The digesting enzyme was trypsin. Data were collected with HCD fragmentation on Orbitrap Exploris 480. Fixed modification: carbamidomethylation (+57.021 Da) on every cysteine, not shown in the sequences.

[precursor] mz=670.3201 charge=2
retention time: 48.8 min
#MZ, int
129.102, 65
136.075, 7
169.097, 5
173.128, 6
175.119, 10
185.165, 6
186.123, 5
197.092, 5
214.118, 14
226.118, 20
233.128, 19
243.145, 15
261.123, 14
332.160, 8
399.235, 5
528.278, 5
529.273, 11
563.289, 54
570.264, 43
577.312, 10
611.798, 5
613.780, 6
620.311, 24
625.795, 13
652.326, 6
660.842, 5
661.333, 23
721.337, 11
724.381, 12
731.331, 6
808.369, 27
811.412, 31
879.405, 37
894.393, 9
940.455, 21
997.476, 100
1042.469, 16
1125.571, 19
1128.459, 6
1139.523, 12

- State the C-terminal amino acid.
  R = arginine.

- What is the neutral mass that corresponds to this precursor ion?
  1338.626 Da, calculated as (m/z − 1.00728) × 2.

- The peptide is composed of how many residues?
  It has 13 residues.

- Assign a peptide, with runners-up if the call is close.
  ISPYASGNNFGGR
Reliability: 0.99

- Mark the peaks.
  - 175.119: y1
- 721.337: y7
- 808.369: y8
- 879.405: y9
- 1042.469: y10
- 1139.523: y11
- 570.264: y11 2+
- 613.780: y12 2+
- 173.128: a2
- 332.160: internal PYA
- 136.075: immonium Y
Further peaks fit a co-eluting peptide: VNKGESFSMLAR (2+, m/z 669.85): b2 214.118, b4 399.235, b5 528.278, y5 577.312, y6 724.381, y7 811.412, y8 940.455, y9 997.476, y10 1125.571